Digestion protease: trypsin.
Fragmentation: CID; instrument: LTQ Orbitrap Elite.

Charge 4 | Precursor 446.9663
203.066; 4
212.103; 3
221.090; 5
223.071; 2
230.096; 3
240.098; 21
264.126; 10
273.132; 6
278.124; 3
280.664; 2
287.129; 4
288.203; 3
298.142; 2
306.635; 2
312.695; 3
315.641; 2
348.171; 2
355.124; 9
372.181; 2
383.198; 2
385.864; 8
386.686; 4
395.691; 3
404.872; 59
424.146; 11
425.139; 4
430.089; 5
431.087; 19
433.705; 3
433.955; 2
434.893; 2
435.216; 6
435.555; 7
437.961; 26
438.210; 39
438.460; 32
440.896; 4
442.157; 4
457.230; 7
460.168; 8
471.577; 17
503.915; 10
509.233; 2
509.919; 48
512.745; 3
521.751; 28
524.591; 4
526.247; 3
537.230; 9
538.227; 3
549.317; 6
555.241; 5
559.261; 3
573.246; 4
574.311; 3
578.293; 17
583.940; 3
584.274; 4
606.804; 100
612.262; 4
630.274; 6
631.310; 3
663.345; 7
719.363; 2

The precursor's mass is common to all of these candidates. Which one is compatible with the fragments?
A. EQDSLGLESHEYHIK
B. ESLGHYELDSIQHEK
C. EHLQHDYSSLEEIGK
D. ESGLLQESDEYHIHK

Best fit: A

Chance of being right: 0.99
Marked peaks:
280.664 y4²⁺
457.230 y7²⁺ +SHE
521.751 y8²⁺ +E
348.171 y8³⁺
578.293 y9²⁺ +L
385.864 y9³⁺
606.804 y10²⁺ +G
404.872 y10³⁺
663.345 y11²⁺ +L
471.577 y12³⁺ +S
509.919 y13³⁺ +D
460.168 b4
573.246 b5 +L
630.274 b6 +G
512.745 y8-H2O²⁺
240.098 b2-H2O
355.124 b3-H2O
442.157 b4-H2O
555.241 b5-H2O
612.262 b6-H2O
203.066 DS internal